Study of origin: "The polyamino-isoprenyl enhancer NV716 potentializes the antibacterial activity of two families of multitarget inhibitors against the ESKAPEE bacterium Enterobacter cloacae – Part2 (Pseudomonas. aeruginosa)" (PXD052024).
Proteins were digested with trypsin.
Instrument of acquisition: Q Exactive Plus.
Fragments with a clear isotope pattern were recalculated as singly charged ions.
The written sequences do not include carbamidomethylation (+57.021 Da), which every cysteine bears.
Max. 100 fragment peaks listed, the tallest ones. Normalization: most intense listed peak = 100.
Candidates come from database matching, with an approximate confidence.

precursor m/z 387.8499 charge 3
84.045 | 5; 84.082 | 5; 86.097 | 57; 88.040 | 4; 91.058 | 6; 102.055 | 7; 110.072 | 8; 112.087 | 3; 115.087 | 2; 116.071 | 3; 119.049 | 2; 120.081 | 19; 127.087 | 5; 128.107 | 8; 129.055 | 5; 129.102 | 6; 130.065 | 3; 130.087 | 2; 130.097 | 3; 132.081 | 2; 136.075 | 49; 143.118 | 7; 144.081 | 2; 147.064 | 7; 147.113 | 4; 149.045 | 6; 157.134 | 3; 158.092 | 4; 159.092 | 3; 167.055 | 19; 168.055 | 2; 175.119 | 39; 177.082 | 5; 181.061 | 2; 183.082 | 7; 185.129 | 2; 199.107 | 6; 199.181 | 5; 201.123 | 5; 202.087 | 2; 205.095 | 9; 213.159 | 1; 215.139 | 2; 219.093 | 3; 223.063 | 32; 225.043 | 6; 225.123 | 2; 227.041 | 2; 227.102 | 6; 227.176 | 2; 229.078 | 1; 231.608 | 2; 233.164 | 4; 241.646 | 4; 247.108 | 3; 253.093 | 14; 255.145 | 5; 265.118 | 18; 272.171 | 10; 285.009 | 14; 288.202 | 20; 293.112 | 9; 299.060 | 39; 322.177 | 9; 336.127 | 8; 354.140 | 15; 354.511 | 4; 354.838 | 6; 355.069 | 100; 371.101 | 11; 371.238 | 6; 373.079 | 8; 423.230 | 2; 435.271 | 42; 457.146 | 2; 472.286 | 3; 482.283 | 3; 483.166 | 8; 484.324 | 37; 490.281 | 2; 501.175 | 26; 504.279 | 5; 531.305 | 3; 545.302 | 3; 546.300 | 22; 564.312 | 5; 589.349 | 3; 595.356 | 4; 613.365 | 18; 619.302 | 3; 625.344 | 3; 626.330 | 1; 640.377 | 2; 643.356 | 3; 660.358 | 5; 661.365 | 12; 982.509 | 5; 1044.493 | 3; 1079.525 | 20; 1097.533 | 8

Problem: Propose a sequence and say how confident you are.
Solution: DHTM[+15.9949]PEFLR
How sure: confident, 99%
Also possible: nothing close

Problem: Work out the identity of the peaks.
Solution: 84.05: Imm-E-H2O, 86.10: Imm-L/I, 88.04: a1+, 102.06: Imm-E, 110.07: Imm-H, 112.09: Imm-R-NH3, 120.08: Imm-F, 158.09: y1-NH3+, 175.12: y1+, 253.09: b2+, 288.20: y2+, 336.13: b3-H2O+, 354.14: b3+, 435.27: y3+, 483.17: b4-H2O+, 501.18: b4+, 546.30: y4-H2O+, 564.31: y4+, 643.36: y5-H2O+, 661.37: y5+, 982.51: y8-CH4SO+

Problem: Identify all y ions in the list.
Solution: y1, y2, y3, y4 and y5.